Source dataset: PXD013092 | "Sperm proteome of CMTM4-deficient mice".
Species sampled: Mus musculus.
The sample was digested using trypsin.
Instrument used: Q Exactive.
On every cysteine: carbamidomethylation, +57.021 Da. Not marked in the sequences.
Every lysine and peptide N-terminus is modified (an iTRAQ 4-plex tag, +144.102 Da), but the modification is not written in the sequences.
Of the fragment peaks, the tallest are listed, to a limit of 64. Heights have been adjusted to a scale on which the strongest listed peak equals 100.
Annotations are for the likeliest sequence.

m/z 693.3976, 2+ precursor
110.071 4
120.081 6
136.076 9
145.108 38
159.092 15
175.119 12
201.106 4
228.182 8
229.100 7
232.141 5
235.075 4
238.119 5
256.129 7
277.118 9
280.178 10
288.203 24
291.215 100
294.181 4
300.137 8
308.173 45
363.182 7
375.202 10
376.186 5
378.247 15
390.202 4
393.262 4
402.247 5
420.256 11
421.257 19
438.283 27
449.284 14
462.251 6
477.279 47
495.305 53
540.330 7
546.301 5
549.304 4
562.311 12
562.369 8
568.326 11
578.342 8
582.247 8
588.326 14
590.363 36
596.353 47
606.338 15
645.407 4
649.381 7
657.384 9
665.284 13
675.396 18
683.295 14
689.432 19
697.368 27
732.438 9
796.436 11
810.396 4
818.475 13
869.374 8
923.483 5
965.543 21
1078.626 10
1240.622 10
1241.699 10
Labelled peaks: 120.081 F immonium, 136.076 Y immonium, 145.108 whole tag, 277.118 int FE, 280.178 a1, 291.215 y1, 308.173 b1, 376.186 int FEV, 390.202 int IFE, 393.262 a2, 402.247 y2-H2O, 420.256 y2, 421.257 b2, 477.279 y3, 540.330 a3, 568.326 b3, 590.363 y4, 689.432 y5, 697.368 b4, 796.436 b5, 818.475 y6, 965.543 y7, 1078.626 y8
Candidates:
1) YIFEVLGEK, near certain, 99%
Modified residues: only the fixed ones | Precursor error: -2.8 ppm | Share of listed intensity explained: 50% | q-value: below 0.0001 | Protein: Dynein axonemal heavy chain 8 (Dnah8, Q91XQ0) | Residues: 176-184 | Protein's organism: Mus musculus | Order taken from the database: none